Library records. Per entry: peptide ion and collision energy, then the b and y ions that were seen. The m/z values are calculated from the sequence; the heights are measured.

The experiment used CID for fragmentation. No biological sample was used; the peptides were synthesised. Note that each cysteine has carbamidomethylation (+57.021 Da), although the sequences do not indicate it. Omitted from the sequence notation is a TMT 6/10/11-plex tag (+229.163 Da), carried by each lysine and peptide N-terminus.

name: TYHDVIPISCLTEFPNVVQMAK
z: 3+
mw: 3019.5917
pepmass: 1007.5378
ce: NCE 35
m_z: [1115.644, 953.485, 958.520, 879.950, 1262.713, 805.480, 1108.567, 1158.101, 706.412, 1264.166, 1222.130, 764.905, 1287.650, 845.435, 1168.656, 558.326, 815.429, 376.276, 447.313, 578.353, 1032.047, 631.340, 708.363, 1391.755, 1492.803, 1905.962, 746.367, 1059.032, 1323.169, 1758.893, 631.860, 904.549, 983.521, 1018.592, 479.763, 584.832, 1055.572, 373.687, 423.221, 628.348, 1255.688, 1528.803, 528.290, 803.447]
rel_int: [1.00, 0.76, 0.69, 0.64, 0.28, 0.24, 0.24, 0.18, 0.17, 0.15, 0.13, 0.12, 0.12, 0.10, 0.10, 0.09, 0.09, 0.08, 0.08, 0.08, 0.08, 0.07, 0.07, 0.06, 0.06, 0.06, 0.05, 0.05, 0.05, 0.05, 0.04, 0.04, 0.04, 0.04, 0.03, 0.03, 0.03, 0.02, 0.02, 0.02, 0.02, 0.02, 0.01, 0.01]
assignment: ["y8+", "b14++", "b6+", "b13++", "y9+", "y5+", "b17++", "b18++", "y4+", "y20++", "b19++", "b11++", "b20++", "b5+", "b8+", "y8++", "b12++", "y1+", "y2+", "y3+", "y16++", "b3+", "b10++", "y10+", "y11+", "b14+", "b4+", "b16++", "b21++", "b13+", "y9++", "y6+", "y15++", "y7+", "b6++", "b8++", "b7+", "b4++", "b5++", "b9++", "b9+", "b11+", "b7++", "y12++"]

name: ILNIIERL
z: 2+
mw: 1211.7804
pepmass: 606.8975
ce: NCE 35
m_z: [541.350, 683.465, 870.541, 925.592, 796.549, 570.381, 757.457, 343.254, 288.203, 456.338, 530.330, 643.414, 417.246]
rel_int: [1.00, 1.00, 0.93, 0.87, 0.77, 0.58, 0.51, 0.47, 0.36, 0.30, 0.15, 0.12, 0.07]
assignment: ["b7++", "b4+", "y7+", "b6+", "b5+", "b3+", "y6+", "b1+", "y2+", "b2+", "y4+", "y5+", "y3+"]

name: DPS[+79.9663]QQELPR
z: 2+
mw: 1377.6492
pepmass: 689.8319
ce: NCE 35
m_z: [345.197, 1034.467, 642.357, 937.414, 609.248, 770.416, 385.256, 1107.492, 272.172, 994.408, 517.737, 514.298, 865.365, 442.250, 469.211, 1204.545]
rel_int: [1.00, 0.49, 0.38, 0.37, 0.26, 0.20, 0.19, 0.19, 0.15, 0.13, 0.12, 0.09, 0.08, 0.02, 0.01, 0.01]
assignment: ["b1+", "y8+", "y5+", "y7+", "b3+", "y6+", "y3+", "b7+", "y2+", "b6+", "y8++", "y4+", "b5+", "b2+", "y7++", "b8+"]

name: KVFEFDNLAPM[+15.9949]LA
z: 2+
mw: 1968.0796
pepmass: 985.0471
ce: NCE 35
m_z: [1522.867, 447.227, 761.937, 883.981, 940.523, 1224.703, 1451.830, 726.419, 669.877, 612.855, 810.464, 518.264, 1338.746, 962.608, 587.428, 686.497, 745.391, 833.565, 1109.676, 350.174]
rel_int: [1.00, 0.47, 0.41, 0.34, 0.28, 0.21, 0.18, 0.15, 0.10, 0.09, 0.07, 0.06, 0.05, 0.04, 0.03, 0.03, 0.03, 0.03, 0.03, 0.01]
assignment: ["b9+", "y4+", "b9++", "b11++", "b12++", "b6+", "b8+", "b8++", "b7++", "b6++", "b10++", "y5+", "b7+", "b4+", "b1+", "b2+", "y7+", "b3+", "b5+", "y3+"]

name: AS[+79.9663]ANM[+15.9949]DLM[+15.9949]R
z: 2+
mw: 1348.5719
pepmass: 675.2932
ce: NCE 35
m_z: [435.238, 915.348, 882.381, 468.206, 653.286, 441.694, 811.344, 301.207, 550.265, 539.243, 1175.468, 800.321, 1028.432, 697.301, 1049.379, 322.154]
rel_int: [1.00, 0.93, 0.72, 0.29, 0.28, 0.19, 0.16, 0.12, 0.11, 0.10, 0.10, 0.09, 0.09, 0.07, 0.05, 0.03]
assignment: ["y3+", "b6+", "y7+", "b2+", "b4+", "y7++", "y6+", "b1+", "y4+", "b3+", "b8+", "b5+", "b7+", "y5+", "y8+", "y2+"]

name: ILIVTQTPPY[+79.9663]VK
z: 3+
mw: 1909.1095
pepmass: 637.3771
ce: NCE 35
m_z: [456.338, 998.645, 912.479, 376.276, 507.267, 621.820, 668.491, 815.427, 769.539, 897.597, 343.254, 408.217, 571.296, 475.344, 569.422]
rel_int: [1.00, 0.31, 0.12, 0.11, 0.07, 0.06, 0.04, 0.04, 0.03, 0.03, 0.02, 0.02, 0.02, 0.01, 0.01]
assignment: ["b2+", "b7+", "y5+", "y1+", "y6++", "y8++", "b4+", "y4+", "b5+", "b6+", "b1+", "y4++", "y7++", "y2+", "b3+"]

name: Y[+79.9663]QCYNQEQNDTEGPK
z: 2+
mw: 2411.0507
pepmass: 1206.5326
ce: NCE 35
m_z: [1166.454, 760.440, 530.350, 1652.625, 1295.496, 473.200, 989.510, 1117.569, 924.352, 1038.395, 1882.715, 761.289, 1246.611, 875.467, 1423.555, 1488.713, 1537.598, 376.276, 659.393, 1651.776, 601.258, 1374.670, 1939.737, 1811.807, 970.436, 1753.673, 495.259, 906.407, 623.809, 687.839]
rel_int: [1.00, 0.78, 0.68, 0.63, 0.35, 0.28, 0.28, 0.26, 0.23, 0.23, 0.21, 0.19, 0.16, 0.13, 0.12, 0.12, 0.12, 0.11, 0.10, 0.10, 0.09, 0.08, 0.07, 0.06, 0.05, 0.03, 0.02, 0.02, 0.01, 0.01]
assignment: ["b6+", "y5+", "y3+", "b10+", "b7+", "b1+", "y7+", "y8+", "b4+", "b5+", "b12+", "b3+", "y9+", "y6+", "b8+", "y11+", "b9+", "y1+", "y4+", "y12+", "b2+", "y10+", "b13+", "y13+", "y14++", "b11+", "y7++", "y13++", "y9++", "y10++"]

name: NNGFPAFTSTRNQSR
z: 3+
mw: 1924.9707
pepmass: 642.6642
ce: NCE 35
m_z: [662.346, 876.437, 830.436, 515.278, 791.890, 632.823, 832.921, 734.868, 711.870, 504.252, 458.256, 768.891, 344.213, 706.357, 977.504, 262.151, 390.210, 424.720, 475.244, 584.297, 761.401, 949.481, 1078.552, 381.204, 548.778, 660.354, 759.399]
rel_int: [1.00, 0.78, 0.51, 0.44, 0.40, 0.36, 0.33, 0.27, 0.24, 0.22, 0.13, 0.13, 0.09, 0.09, 0.09, 0.04, 0.04, 0.04, 0.04, 0.04, 0.04, 0.04, 0.04, 0.02, 0.02, 0.02, 0.02]
assignment: ["b4+", "b14++", "b6+", "b3+", "y14++", "y11++", "b13++", "y13++", "b11++", "y4+", "b2+", "b12++", "b1+", "y12++", "b7+", "y2+", "y3+", "y7++", "y8++", "y10++", "y6+", "y8+", "b8+", "y6++", "y9++", "y5+", "b5+"]

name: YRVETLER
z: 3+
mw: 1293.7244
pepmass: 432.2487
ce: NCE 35
m_z: [560.814, 175.119, 417.246, 389.226, 496.292, 518.293, 275.171, 439.750, 647.336, 304.162, 393.234, 746.404, 648.403]
rel_int: [1.00, 0.18, 0.12, 0.11, 0.10, 0.10, 0.05, 0.03, 0.03, 0.02, 0.02, 0.02, 0.01]
assignment: ["b7++", "y1+", "y3+", "b4++", "b6++", "y4+", "b2++", "b5++", "y5+", "y2+", "b1+", "y6+", "b3+"]

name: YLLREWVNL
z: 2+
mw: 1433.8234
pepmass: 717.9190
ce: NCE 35
m_z: [652.372, 595.350, 1042.604, 545.816, 452.776, 393.234, 929.520, 1189.693, 506.318, 619.402, 531.293, 816.436, 1090.625, 388.255, 904.545, 246.145, 775.503]
rel_int: [1.00, 0.30, 0.11, 0.09, 0.08, 0.07, 0.07, 0.07, 0.06, 0.06, 0.04, 0.04, 0.04, 0.03, 0.03, 0.02, 0.02]
assignment: ["b8++", "b7++", "y8+", "b6++", "b5++", "b1+", "y7+", "b7+", "b2+", "b3+", "y4+", "y6+", "b6+", "b4++", "b5+", "y2+", "b4+"]